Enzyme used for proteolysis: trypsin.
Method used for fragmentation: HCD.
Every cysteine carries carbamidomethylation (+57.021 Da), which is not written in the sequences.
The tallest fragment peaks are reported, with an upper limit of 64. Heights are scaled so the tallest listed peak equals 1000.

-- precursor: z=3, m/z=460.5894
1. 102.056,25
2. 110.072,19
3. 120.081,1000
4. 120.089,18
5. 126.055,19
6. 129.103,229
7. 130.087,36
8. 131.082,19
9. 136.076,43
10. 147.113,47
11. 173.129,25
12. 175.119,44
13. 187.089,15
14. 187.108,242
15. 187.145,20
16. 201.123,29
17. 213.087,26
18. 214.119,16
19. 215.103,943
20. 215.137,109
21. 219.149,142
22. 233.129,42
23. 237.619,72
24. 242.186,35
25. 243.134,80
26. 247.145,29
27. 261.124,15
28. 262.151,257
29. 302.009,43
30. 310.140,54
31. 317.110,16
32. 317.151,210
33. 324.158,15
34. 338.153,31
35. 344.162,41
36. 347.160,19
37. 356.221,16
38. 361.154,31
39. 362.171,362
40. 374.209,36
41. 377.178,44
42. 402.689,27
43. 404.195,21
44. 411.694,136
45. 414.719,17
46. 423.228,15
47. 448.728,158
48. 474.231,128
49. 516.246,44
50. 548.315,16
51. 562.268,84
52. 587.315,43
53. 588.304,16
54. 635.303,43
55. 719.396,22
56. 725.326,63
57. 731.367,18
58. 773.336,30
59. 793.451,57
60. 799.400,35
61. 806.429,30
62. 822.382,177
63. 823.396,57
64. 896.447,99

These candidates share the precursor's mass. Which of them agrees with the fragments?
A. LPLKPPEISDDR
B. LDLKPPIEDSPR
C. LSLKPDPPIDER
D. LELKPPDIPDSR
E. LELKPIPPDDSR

Answer: D

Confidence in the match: 99%
Explained peaks:
* 102.06 = imm E
* 175.12 = y(1)
* 215.14 = a(2)
* 237.62 = y(4)^2+
* 243.13 = b(2)
* 262.15 = y(2)
* 356.22 = b(3)
* 377.18 = y(3)
* 448.73 = y(8)^2+
* 474.23 = y(4)
* 587.32 = y(5)
* 793.45 = b(7)
* 799.40 = y(7)
* 896.45 = y(8)